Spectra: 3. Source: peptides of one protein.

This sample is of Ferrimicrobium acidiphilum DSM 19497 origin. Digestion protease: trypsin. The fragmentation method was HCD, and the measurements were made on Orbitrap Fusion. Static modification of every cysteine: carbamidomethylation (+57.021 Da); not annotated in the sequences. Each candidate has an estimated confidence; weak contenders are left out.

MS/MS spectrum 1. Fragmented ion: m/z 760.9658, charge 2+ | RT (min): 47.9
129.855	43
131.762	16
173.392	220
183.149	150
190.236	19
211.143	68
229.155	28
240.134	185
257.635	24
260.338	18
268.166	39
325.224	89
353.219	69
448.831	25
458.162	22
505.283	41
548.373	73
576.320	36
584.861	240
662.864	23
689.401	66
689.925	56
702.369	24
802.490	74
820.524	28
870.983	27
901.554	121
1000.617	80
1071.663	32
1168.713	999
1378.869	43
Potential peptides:
* AAPIPAVVILAGVMAK [near certain]
Marked peaks: 183.149 PI-28 internal, 211.143 PI internal, 240.134 b3, 268.166 PAV internal, 325.224 a4, 353.219 b4, 505.283 y5, 576.320 y6, 584.861 y12^2, 689.401 y7, 689.925 y14^2, 802.490 y8, 901.554 y9, 1000.617 y10, 1071.663 y11, 1168.713 y12, 1378.869 y14

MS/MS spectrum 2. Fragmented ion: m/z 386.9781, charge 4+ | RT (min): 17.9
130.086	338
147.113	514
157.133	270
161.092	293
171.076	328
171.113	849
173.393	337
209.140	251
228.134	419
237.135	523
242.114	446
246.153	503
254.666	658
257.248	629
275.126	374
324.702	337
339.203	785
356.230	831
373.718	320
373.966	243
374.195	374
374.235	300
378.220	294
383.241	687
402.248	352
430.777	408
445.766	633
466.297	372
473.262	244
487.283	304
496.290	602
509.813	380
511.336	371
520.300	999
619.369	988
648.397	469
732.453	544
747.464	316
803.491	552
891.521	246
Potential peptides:
* INPTTSAIVHHVKK [near certain]
Marked peaks: 130.086 y1-17, 147.113 y1, 228.134 b2, 324.702 y5^2, 374.195 VHH internal, 374.235 y6^2, 430.777 y7^2, 466.297 y8^2, 473.262 VHHV internal, 509.813 y9^2, 511.336 y4, 648.397 y5, 747.464 y6

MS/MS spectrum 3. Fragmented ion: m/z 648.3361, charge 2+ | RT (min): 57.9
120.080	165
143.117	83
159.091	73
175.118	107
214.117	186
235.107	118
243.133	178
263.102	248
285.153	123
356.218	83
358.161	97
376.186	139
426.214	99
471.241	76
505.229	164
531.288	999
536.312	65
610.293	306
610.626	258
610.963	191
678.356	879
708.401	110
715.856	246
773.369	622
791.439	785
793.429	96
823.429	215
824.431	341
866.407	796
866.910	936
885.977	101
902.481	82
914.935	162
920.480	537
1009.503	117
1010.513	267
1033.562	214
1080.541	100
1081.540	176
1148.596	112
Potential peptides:
* FDLELFPATSR [near certain]
Marked peaks: 120.080 immonium F, 175.118 y1, 235.107 a2, 243.133 LE internal, 263.102 b2, 356.218 LEL internal, 358.161 DLE internal, 376.186 b3, 471.241 DLEL internal, 505.229 b4, 531.288 y5, 678.356 y6, 791.439 y7, 920.480 y8, 1033.562 y9, 1148.596 y10
Further peaks fit a co-eluting peptide: VNAWDTALTFR/2 at m/z 647.33, with 214.117 b2, 285.153 b3, 708.401 y6, 823.429 y7, 1009.503 y8, 1080.541 y9

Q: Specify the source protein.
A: NADH-quinone oxidoreductase subunit M (nuoM, A0A0D8FWL1).

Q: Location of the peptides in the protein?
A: AAPIPAVVILAGVMAK (240-255), FDLELFPATSR (264-274), INPTTSAIVHHVKK (476-489).

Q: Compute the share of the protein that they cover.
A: Covered: 41 of 511 residues = 8%.